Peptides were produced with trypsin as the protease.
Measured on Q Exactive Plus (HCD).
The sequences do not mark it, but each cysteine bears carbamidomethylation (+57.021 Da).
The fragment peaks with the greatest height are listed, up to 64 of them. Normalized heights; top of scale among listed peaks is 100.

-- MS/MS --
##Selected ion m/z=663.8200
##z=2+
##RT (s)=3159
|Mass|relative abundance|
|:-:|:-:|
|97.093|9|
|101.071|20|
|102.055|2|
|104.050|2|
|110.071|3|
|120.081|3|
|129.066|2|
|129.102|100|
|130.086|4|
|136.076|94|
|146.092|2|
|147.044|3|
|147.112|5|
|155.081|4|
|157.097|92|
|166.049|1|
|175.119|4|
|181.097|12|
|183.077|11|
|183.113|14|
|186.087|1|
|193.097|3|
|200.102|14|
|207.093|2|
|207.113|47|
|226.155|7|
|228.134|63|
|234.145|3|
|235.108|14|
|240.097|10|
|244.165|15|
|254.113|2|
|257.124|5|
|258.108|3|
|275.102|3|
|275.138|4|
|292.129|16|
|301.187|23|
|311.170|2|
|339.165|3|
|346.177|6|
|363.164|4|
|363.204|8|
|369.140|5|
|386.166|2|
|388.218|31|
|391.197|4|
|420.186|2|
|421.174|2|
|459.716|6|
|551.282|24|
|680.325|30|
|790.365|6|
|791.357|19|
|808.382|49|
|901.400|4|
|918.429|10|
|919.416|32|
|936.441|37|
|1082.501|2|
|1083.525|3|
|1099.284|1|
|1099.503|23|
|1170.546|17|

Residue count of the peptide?
The peptide has 12 residues.

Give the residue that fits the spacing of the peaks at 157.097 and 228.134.
Gap of 71.037 observed, consistent with residue mass 71.037 for alanine (A).

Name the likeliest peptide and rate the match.
GVAYQQEYSGPK [0.99]

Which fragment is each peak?
101.071 is imm. Q; 102.055 is imm. E; 129.102 is a2; 130.086 is y1-NH3; 136.076 is imm. Y; 147.112 is y1; 155.081 is int GP; 157.097 is b2; 207.113 is int AY-CO; 226.155 is y2-H2O; 228.134 is b3; 235.108 is int AY; 240.097 is int QE-H2O; 244.165 is y2; 257.124 is int QQ; 258.108 is int QE; 292.129 is int YQ; 301.187 is y3; 363.164 is int AYQ; 363.204 is a4; 386.166 is int QQE; 388.218 is y4; 391.197 is b4; 420.186 is int YQQ; 421.174 is int QEY; 459.716 is y8-H2O²⁺; 551.282 is y5; 680.325 is y6; 790.365 is y7-H2O; 791.357 is y7-NH3; 808.382 is y7; 918.429 is y8-H2O; 919.416 is y8-NH3; 936.441 is y8; 1099.503 is y9; 1170.546 is y10

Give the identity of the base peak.
For m/z 129.102, the assignment is a2: the first 2 residues (GV), charge 1+, minus CO.

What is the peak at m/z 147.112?
m/z 147.112: y1, the last residue (K), charge 1+.

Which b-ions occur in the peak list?
b2, b3 and b4.

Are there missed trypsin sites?
Missed sites: 0.